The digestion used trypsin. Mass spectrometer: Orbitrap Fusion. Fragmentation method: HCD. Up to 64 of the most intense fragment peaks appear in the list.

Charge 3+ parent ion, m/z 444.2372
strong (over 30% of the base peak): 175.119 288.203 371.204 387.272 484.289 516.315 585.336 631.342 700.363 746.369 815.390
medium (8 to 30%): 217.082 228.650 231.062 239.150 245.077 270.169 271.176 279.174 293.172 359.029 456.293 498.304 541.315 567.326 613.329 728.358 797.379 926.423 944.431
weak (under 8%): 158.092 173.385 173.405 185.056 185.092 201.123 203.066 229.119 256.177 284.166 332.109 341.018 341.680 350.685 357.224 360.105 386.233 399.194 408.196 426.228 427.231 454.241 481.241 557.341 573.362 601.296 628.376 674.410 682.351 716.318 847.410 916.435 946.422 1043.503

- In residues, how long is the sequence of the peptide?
  11 amino acid residues.

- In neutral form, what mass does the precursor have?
  Mass (neutral) 1329.690 Da, computed as (m/z − 1.00728) × 3.

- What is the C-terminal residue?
  It is arginine (R).

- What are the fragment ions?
  m/z 175.119: y1 +R
m/z 288.203: y2 +L
m/z 387.272: y3 +V
m/z 516.315: y4 +E
m/z 631.342: y5 +D
m/z 746.369: y6 +D
m/z 847.410: y7 +T
m/z 256.177: b2 +VR
m/z 371.204: b3 +D
m/z 484.289: b4 +L
m/z 585.336: b5 +T
m/z 293.172: b5^2+
m/z 700.363: b6 +D
m/z 350.685: b6^2+
m/z 815.390: b7 +D
m/z 408.196: b7^2+
m/z 944.431: b8 +E
m/z 1043.503: b9 +V
m/z 158.092: y1-NH3
m/z 271.176: y2-NH3
m/z 498.304: y4-H2O
m/z 613.329: y5-H2O
m/z 728.358: y6-H2O
m/z 239.150: b2-NH3
m/z 567.326: b5-H2O
m/z 284.166: b5-H2O^2+
m/z 682.351: b6-H2O
m/z 341.680: b6-H2O^2+
m/z 797.379: b7-H2O
m/z 399.194: b7-H2O^2+
m/z 926.423: b8-H2O
m/z 456.293: a4
m/z 557.341: a5
m/z 916.435: a8
m/z 201.123: internal-DL-CO
m/z 203.066: internal-DD-CO
m/z 217.082: internal-TD
m/z 229.119: internal-DL
m/z 231.062: internal-DD
m/z 245.077: internal-DE
m/z 332.109: internal-TDD
m/z 360.105: internal-DDE

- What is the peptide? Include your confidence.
  1) VRDLTDDEVLR: 0.99